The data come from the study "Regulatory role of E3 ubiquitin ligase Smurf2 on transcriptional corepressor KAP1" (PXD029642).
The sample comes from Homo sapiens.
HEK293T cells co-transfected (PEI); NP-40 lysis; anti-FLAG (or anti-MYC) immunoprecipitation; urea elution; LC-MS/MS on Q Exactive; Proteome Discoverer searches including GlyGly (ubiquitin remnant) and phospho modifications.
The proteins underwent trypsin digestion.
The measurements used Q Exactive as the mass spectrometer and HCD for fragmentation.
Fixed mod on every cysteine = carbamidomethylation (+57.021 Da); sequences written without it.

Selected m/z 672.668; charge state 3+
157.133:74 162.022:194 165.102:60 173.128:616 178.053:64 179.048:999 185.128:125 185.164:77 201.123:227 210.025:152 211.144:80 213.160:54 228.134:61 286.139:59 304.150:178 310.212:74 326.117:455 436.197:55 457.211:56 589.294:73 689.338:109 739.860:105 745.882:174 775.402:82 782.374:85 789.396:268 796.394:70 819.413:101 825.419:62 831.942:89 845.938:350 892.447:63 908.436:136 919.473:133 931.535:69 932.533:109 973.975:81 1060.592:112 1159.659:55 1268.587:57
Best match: TVYCNVHKHEPLVLFC (confidence 0.90)
Modifications: only the fixed ones | Calculated monoisotopic mass: 2014.9757 Da | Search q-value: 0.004 | Species: Homo sapiens | Precursor neutral mass: 2014.982 Da | Specificity: one end was not made by the enzyme | Residues the ladder does not order: T1-V2, Y3-E10, P11-L12
Interpreted peaks: a2 173.128; y1 179.048; internal LV-CO 185.164; b2 201.123; internal PL 211.144; internal LV 213.160; internal PLV 310.212; y2 326.117; b12 2+ 739.860; b13 2+ 789.396; b14 2+ 845.938; y14 2+ 908.436; b15 2+ 919.473; b10 1268.587